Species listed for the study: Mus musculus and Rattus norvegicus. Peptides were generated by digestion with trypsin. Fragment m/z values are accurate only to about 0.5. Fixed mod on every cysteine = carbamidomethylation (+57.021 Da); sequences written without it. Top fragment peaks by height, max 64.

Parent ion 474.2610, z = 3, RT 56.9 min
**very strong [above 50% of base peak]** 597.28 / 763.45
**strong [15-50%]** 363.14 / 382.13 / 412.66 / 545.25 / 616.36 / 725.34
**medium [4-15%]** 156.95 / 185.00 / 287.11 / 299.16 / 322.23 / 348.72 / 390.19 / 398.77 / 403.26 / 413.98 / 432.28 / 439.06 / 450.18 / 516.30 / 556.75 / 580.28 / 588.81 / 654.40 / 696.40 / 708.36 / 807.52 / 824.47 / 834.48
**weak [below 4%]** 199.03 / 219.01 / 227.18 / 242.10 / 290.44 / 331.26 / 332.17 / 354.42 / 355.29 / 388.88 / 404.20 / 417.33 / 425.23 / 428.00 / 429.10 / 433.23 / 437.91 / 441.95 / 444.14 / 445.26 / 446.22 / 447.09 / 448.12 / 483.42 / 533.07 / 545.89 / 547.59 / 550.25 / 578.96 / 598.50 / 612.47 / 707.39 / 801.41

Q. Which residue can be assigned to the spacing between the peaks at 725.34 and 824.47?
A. Observed difference: 99.13. Matching residue: valine (V). Residue mass: 99.07.

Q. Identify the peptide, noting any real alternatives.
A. LLQQGNAVFQFR
Probability: 0.99

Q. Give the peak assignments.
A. 227.18: b2; 299.16: y4²⁺; 322.23: y2; 348.72: y5²⁺; 363.14: b7²⁺; 412.66: b8²⁺; 450.18: y3; 483.42: b4; 580.28: y4-NH3; 597.28: y4; 696.40: y5; 725.34: b7; 824.47: b8

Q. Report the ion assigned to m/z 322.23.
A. m/z 322.23 is due to y2, that is, the last 2 residues (FR), charge 1+.

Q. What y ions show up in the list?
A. y2, y3, y4 and y5.

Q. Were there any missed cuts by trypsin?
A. None were missed.